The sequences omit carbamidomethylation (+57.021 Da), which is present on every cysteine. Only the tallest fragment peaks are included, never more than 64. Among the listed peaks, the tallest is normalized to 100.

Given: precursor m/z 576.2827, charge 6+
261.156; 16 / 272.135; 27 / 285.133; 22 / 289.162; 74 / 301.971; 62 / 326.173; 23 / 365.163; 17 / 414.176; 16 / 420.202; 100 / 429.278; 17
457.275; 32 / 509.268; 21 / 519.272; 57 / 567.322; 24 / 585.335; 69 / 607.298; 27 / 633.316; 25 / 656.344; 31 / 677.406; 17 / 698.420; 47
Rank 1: KTNLAGLMDGYFHHEASIEGGQHLNVNVMNR (confidence 0.60)
Interpreted peaks: 272.135 (y2-NH3+) | 285.133 (internal FH) | 289.162 (y2+) | 420.202 (y3+) | 457.275 (b4+) | 519.272 (y4+) | 567.322 (b6-H2O+) | 585.335 (b6+) | 633.316 (y5+) | 698.420 (b7+)

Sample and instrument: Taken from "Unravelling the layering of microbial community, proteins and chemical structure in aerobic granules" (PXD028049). Recorded for this sample: organism: microbial community (aerobic granular sludge); extract: cation exchange resin layer extraction, protein. The enzyme used for digestion was trypsin. Spectra were acquired on Q Exactive HF.